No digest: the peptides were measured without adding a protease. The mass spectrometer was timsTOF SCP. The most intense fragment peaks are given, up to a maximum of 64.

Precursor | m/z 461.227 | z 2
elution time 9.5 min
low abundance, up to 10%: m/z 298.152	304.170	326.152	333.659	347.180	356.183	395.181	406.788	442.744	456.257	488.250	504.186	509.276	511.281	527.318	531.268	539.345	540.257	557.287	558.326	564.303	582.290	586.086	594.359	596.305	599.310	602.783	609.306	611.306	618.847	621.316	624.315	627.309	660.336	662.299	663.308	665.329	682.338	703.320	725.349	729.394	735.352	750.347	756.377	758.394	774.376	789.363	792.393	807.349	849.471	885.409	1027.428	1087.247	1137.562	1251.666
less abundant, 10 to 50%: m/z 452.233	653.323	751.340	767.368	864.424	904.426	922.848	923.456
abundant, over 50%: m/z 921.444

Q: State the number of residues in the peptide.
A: Residue count: 10.

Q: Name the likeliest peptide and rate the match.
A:
1. GPNGSSGKAF (prob. 0.99)

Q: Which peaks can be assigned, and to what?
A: 509.276 is y_5, 596.305 is y_6, 653.323 is y_7, 767.368 is y_8, 864.424 is y_9, 326.152 is b_4, 756.377 is b_9, 750.347 is y_8-NH3, 395.181 is b_5-H2O, 298.152 is a_4, 452.233 is parent-H2O²⁺, 921.444 is parent